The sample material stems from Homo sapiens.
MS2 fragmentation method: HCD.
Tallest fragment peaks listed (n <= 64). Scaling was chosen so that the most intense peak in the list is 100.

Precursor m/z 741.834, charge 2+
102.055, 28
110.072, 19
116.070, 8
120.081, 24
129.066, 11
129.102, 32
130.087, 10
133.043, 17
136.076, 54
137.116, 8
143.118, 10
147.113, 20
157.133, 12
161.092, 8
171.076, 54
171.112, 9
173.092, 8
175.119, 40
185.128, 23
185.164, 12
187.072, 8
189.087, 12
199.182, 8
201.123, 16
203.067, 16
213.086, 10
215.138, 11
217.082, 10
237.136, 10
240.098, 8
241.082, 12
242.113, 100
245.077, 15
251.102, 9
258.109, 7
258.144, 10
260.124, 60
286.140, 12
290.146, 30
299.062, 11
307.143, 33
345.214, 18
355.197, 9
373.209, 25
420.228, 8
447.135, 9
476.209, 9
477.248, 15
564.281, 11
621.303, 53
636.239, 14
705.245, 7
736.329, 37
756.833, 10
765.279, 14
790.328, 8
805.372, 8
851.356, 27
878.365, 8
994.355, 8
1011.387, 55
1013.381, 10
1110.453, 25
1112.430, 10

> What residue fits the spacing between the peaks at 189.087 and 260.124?
The difference is 71.037, which corresponds to alanine (A), residue mass 71.037.

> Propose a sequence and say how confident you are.
STALVC(cam)DN(deam)GSGLC(cam)K
Probability correct: 99%
Competing matches: -

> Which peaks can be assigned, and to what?
- 147.113: y1
- 307.143: y2
- 420.228: y3
- 477.248: y4
- 564.281: y5
- 621.303: y6
- 736.329: y7
- 851.356: y8
- 1011.387: y9
- 1110.453: y10
- 189.087: b2
- 260.124: b3
- 373.209: b4
- 129.102: y1-H2O
- 130.087: y1-NH3
- 994.355: y9-NH3
- 171.076: b2-H2O
- 242.113: b3-H2O
- 355.197: b4-H2O
- 161.092: a2
- 345.214: a4
- 143.118: int. GL-CO
- 157.133: int. AL-CO
- 171.112: int. GL
- 173.092: int. TA
- 185.128: int. AL
- 258.144: int. SGL
- 133.043: imm C(cam)

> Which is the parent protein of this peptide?
Actin, aortic smooth muscle (ACTA2, P62736), residues 7 to 20.

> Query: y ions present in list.
y1, y2, y3, y4, y5, y6, y7, y8, y9 and y10.